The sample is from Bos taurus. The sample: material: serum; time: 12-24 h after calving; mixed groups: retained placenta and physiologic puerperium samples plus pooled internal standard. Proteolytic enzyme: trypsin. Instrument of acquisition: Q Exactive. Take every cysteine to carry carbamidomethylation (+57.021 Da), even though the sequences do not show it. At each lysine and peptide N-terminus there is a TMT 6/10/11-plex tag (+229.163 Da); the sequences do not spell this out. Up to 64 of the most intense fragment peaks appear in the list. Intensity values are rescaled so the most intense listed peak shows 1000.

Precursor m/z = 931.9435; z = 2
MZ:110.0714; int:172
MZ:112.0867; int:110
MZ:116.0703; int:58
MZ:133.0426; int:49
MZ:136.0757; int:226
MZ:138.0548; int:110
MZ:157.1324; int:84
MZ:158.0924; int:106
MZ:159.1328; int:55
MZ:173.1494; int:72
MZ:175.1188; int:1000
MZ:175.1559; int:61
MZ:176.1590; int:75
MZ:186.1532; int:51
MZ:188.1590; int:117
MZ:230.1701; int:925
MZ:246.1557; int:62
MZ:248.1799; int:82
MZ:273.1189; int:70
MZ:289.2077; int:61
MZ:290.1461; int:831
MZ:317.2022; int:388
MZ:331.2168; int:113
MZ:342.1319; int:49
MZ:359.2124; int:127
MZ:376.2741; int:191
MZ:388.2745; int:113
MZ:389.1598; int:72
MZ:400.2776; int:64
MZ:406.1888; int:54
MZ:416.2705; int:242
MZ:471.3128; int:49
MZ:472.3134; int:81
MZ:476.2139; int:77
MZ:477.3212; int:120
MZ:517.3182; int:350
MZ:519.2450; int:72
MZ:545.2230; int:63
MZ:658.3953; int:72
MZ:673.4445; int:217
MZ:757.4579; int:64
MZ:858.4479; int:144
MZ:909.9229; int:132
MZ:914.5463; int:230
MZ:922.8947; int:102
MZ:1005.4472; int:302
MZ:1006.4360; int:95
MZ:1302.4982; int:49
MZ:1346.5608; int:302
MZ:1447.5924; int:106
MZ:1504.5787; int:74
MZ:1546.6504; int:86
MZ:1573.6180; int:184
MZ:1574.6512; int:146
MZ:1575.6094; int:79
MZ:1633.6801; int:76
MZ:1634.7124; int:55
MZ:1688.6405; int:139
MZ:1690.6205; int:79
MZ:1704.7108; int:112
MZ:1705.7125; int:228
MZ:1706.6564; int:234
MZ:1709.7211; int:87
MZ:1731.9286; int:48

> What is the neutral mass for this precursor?
From (m/z − 1.00728) × 2 we get 1861.872 Da.

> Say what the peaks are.
immonium R-NH3 (112.0867) | immonium C(cam) (133.0426) | immonium Y (136.0757) | y(1)-NH3 (158.0924) | y(1) (175.1188) | cleaved tag (230.1701) | y(2) (246.1557) | a(1) (289.2077) | b(1) (317.2022) | PED internal (342.1319) | a(2) (388.2745) | y(3)-NH3 (389.1598) | y(3) (406.1888) | b(2) (416.2705) | b(3) (517.3182) | b(6) (858.4479) | y(8) (1005.4472) | y(11) (1346.5608)

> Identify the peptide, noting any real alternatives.
SVTPEDTATYYCAR, probability 99%

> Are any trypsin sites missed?
The peptide contains none.